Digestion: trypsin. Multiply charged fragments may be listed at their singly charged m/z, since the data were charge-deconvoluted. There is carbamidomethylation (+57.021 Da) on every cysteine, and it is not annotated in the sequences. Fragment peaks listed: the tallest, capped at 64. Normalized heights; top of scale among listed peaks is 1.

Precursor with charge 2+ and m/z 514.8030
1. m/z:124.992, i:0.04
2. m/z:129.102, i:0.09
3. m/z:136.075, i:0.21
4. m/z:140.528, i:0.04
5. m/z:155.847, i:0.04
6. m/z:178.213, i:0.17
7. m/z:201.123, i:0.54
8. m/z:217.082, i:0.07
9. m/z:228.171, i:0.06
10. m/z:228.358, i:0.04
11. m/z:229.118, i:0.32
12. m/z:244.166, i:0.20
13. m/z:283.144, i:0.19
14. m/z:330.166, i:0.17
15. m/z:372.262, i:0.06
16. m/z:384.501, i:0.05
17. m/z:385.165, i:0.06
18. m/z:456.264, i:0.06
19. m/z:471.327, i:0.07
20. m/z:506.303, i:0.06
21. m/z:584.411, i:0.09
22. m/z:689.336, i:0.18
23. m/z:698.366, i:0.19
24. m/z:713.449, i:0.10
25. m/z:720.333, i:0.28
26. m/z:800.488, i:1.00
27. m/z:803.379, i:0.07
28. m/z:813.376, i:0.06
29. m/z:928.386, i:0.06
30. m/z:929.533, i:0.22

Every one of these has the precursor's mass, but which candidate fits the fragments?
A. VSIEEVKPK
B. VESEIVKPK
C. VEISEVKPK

Answer: B
Matched b and y ions by option: 4 for A, 8 for B and 6 for C.

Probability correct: 99%
Fragment assignments: 129.10 is y1-H2O, 201.12 is a2, 217.08 is internal-ES, 228.17 is internal-VK, 229.12 is b2, 244.17 is y2, 330.17 is internal-SEI, 372.26 is y3, 456.26 is y8-H2O^2+, 471.33 is y4, 584.41 is y5, 713.45 is y6, 800.49 is y7, 929.53 is y8